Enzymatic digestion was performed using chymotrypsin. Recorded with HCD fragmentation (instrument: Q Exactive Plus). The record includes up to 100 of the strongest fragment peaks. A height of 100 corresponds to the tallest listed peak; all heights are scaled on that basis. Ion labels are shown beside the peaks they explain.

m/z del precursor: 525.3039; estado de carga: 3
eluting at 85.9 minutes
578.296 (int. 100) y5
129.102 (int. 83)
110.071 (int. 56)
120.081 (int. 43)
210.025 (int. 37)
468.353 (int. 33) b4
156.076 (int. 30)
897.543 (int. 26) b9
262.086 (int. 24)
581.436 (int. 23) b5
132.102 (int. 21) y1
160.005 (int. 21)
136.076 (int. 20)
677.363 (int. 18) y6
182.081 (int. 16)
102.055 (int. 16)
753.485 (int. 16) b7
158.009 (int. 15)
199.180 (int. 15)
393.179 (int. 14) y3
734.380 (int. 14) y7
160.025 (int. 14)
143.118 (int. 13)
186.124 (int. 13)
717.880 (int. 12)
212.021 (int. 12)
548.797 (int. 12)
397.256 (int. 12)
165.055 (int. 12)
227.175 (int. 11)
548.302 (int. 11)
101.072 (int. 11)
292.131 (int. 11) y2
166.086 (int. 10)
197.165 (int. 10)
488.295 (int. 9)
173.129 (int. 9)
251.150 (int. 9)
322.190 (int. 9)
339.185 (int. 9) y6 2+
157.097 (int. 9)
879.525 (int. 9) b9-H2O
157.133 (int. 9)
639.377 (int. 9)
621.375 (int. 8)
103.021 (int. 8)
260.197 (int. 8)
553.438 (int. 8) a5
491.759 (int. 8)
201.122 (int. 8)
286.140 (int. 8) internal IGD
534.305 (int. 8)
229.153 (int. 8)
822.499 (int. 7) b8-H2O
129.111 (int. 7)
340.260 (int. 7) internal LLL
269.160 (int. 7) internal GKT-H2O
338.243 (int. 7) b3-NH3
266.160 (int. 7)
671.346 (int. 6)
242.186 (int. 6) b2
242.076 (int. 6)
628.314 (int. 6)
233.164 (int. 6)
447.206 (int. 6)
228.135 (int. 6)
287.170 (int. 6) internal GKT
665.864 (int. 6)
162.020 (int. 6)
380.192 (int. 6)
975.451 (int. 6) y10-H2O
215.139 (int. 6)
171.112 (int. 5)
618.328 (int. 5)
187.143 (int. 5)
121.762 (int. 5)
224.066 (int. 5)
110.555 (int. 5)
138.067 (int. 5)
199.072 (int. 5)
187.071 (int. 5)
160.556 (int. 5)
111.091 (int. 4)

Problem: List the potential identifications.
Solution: KLLLIGDSGVGKTC(cam)L
Certainty: 99%
Could also be: nothing close

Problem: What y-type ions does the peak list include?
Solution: y1, y2, y3, y5, y6 and y7.